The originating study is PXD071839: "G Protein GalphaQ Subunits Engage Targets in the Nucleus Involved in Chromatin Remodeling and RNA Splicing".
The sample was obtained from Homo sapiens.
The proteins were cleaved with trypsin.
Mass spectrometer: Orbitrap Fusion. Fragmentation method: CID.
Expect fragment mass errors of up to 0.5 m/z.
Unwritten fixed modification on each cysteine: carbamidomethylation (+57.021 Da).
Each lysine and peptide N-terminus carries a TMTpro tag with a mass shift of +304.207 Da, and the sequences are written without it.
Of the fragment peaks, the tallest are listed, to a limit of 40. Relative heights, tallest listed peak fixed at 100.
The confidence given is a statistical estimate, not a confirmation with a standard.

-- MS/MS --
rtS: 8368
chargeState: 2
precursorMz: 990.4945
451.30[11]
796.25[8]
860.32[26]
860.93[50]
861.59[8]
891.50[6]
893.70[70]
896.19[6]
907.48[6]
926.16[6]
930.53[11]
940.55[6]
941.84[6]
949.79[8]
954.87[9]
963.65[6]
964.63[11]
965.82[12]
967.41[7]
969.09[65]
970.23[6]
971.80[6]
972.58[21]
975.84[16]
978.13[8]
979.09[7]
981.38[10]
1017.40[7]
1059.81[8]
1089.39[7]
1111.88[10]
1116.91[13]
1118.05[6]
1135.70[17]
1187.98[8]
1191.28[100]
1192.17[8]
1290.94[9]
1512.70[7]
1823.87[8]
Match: YISCVFAEESDLSR
Est. probability: 60%
Not ruled out: DIDDNSNGTYEK as its M+1 isotope [5%]
Different peptides fit this precursor.
Observed mass: 1978.974 Da
Annotation (best match):
precursor-18^2 981.38
y13 1512.70